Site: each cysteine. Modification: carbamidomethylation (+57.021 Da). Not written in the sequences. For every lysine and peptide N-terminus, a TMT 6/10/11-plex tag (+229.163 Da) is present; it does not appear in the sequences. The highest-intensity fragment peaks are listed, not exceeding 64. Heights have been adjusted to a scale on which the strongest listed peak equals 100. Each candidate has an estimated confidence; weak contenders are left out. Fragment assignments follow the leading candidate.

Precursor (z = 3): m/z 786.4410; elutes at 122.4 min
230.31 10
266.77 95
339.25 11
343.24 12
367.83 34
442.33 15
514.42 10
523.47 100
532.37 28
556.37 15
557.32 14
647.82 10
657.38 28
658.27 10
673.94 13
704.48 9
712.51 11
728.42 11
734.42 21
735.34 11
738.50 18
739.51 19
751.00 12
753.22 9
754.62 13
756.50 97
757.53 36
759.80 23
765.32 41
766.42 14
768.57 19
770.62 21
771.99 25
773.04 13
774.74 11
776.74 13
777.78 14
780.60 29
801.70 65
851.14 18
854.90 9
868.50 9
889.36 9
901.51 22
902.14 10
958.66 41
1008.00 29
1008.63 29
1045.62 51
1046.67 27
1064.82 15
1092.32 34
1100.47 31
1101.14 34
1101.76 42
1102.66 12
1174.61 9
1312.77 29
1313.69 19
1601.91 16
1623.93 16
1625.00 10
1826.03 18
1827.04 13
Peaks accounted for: 532.37 is y2, 266.77 is y2^2, 734.42 is y4, 367.83 is y4^2, 1045.62 is y7, 523.47 is y7^2, 1174.61 is y8, 673.94 is y10^2, 753.22 is y12^2, 1601.91 is y13, 801.70 is y13^2, 851.14 is y14^2, 901.51 is y15^2, 958.66 is y16^2, 1008.00 is y17^2, 343.24 is b1, 442.33 is b2, 556.37 is b3, 657.38 is b4, 756.50 is b5, 1312.77 is b11, 1623.93 is b14, 1826.03 is b16, 1092.32 is b17^2, 738.50 is b5-H2O, 739.51 is b5-NH3, 514.42 is y2-H2O or y7-H2O^2, 780.60 is p-H2O^3, 658.27 is b4 13C, 735.34 is y4 13C, 757.53 is b5 13C, 1046.67 is y7 13C, 1313.69 is b11 13C, 1625.00 is b14 13C, 1827.04 is b16 13C
Proposed peptide: LVNTVPSATAEPVDSDKR (confidence 99%)
Mass error: +0.3 ppm; Intensity explained: 67%; Backbone bonds with an ion: 12 of 17; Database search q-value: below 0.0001

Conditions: The sample originates from Rattus norvegicus. Sample details: strain: Han Wistar (RjHan:WI); time: 12 weeks on diet; diet: CDAA and CSAA animals mixed in one TMT plex. Protein cleavage by trypsin. The peptide ions were fragmented by CID; the mass spectrometer was Orbitrap Fusion Lumos. The fragment scans are low resolution (about ±0.5 m/z).